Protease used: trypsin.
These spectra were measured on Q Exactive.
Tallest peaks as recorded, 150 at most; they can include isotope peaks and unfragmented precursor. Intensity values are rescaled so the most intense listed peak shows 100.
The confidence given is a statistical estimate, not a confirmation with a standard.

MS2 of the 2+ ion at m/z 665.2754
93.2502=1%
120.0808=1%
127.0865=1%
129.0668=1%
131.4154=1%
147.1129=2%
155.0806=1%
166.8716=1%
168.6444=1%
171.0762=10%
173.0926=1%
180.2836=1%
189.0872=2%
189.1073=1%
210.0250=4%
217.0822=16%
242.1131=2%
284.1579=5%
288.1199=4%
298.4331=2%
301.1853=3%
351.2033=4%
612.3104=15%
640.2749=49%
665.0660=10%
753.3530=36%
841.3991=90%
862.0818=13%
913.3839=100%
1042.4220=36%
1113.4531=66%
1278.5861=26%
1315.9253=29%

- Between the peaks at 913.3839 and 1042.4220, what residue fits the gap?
  Spacing 129.0381 -> glutamate (E), residue mass 129.0426.

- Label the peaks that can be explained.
  y1 147.1129, y3 351.2033, y5 640.2749, y6 753.3530, y7 913.3839, y8 1042.4220, y9 1113.4531, b2 217.0822, b3 288.1199, a2 189.0872, imm F 120.0808

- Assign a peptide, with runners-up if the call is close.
  TDAEC[+57.0215]LC[+57.0215]EGFK (prob. 99%)